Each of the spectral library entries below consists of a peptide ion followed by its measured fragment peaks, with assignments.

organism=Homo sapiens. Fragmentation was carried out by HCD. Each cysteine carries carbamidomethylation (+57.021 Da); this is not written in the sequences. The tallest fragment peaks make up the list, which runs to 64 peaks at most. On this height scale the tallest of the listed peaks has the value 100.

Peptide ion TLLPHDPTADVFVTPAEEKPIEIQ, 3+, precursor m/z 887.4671
187.145|13 <a2>
201.124|16 <int(VT)>
215.140|17 <b2>
235.119|14 <int(PH)>
246.109|6
247.145|7 <int(VF)>
260.161|18 <y2>
274.104|13
279.097|13
333.194|15
340.187|14 <int(PIE)>
348.194|6 <int(FVT)>
350.146|15 <int(PHD)>
385.172|7 <int(DPTA)>
404.230|13
427.183|13 <int(PAEE)>
453.272|7 <int(PIEI)>
503.300|5
531.270|23 <b10^2+>
555.274|22
577.312|32 <y10^2+>
581.300|7
590.786|6
599.344|29 <y5>
627.833|12 <y11^2+>
654.340|11 <b12^2+>
677.363|18 <b6>
716.387|6
716.888|13
727.430|12 <y6>
734.312|20
765.410|13
833.382|16
839.458|6 <y7-17>
847.449|28
856.482|11 <y7>
859.433|14
877.445|6
894.451|29
895.468|14
946.484|6
985.523|15 <y8>
1007.543|31
1056.571|14 <y9>
1061.531|39 <b10>
1077.515|11
1078.017|22
1108.590|6
1119.502|5
1126.054|10
1136.575|6
1153.615|100 <y10>
1160.602|61 <b11>
1162.585|13
1174.463|6
1254.661|32 <y11>
1307.671|41 <b12>
1406.731|19 <b13>
1431.761|14
1490.763|11
1507.777|22 <b14>
1508.804|6
1718.836|6
1719.797|8
Conf.: confident

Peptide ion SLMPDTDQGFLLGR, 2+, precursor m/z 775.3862
101.071|7 <imm Q>
104.053|30 <imm M>
110.072|4
120.081|24 <imm F>
129.102|10
130.086|7
136.076|23
143.118|4
147.113|13
157.133|29
173.129|50 <a2>
175.119|27 <y1>
183.112|6 <b2-18>
185.093|7 <int(PD-28)>
185.129|37
185.165|4
187.145|8
197.128|7
199.180|8
200.139|13
201.124|54 <b2>
213.087|19 <int(PD)>
215.139|9
228.134|10
232.141|15 <y2>
287.142|12
288.203|29
345.224|10 <y3>
399.225|8
429.160|14 <int(PDTD)>
458.309|4 <y4>
532.273|4
534.336|10
600.806|17 <y11-18^2+>
605.369|4
609.810|100 <y11^2+>
651.319|10
651.815|12
662.399|21 <y6>
675.331|24 <y12^2+>
688.361|14
689.364|15
705.887|10
716.373|12
790.460|20 <y7>
803.386|8
828.412|11
852.855|8
853.369|7
900.430|4
905.475|15
917.433|13
918.434|23
920.431|10
1006.532|24 <y9>
1016.497|10
1017.514|15
1018.497|16
1121.551|15 <y10>
1149.552|7
1150.553|8
1218.613|73 <y11>
1264.575|20
1427.702|4
Conf.: confident